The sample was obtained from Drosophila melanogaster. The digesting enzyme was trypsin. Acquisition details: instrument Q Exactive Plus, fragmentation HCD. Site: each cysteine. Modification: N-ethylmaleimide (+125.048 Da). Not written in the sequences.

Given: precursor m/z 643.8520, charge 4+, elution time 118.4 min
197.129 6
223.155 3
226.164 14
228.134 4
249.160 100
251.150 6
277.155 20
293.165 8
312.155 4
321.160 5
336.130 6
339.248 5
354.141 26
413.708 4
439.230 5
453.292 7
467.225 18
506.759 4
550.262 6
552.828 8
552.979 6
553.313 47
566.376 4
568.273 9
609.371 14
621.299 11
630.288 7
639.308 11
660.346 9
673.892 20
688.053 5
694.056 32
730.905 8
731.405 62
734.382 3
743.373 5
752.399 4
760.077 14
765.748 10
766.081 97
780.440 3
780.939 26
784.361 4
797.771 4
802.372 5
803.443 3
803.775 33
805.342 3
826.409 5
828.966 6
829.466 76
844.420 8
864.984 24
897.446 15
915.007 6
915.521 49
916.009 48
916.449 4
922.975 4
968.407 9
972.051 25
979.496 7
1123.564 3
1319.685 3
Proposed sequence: YISEHLTAPVDELGR[+10.0083]DSLINIAK[+8.0142], 99%
Modified residues: a heavy SILAC label on R15 and a heavy SILAC label on K23
Theoretical neutral mass: 2571.3663 Da
Mass error: +4.9 ppm
Intensity explained: 73%
Fragment ions: 249.160 -> a2; 766.081 -> y21^3; 829.466 -> y15^2; 731.405 -> y13^2; 553.313 -> y15^3; 803.775 -> y22^3; 694.056 -> y19^3; 780.939 -> y14^2; 354.141 -> internal SEH; 972.051 -> y18^2; 864.984 -> y16^2; 673.892 -> y12^2; 277.155 -> b2; 467.225 -> internal ISEH; 897.446 -> b8-18; 226.164 -> y2; 609.371 -> y11^2; 552.828 -> y10^2; 844.420 -> b7; 630.288 -> b5; 453.292 -> y4; 251.150 -> internal HL; 336.130 -> internal SEH-18; 197.129 -> internal PV; 826.409 -> b7-18; 743.373 -> b6; 339.248 -> y3; 566.376 -> y5; 413.708 -> b7-18^2; 506.759 -> b9^2; 312.155 -> internal PVD; 228.134 -> internal IN; 223.155 -> internal HL-28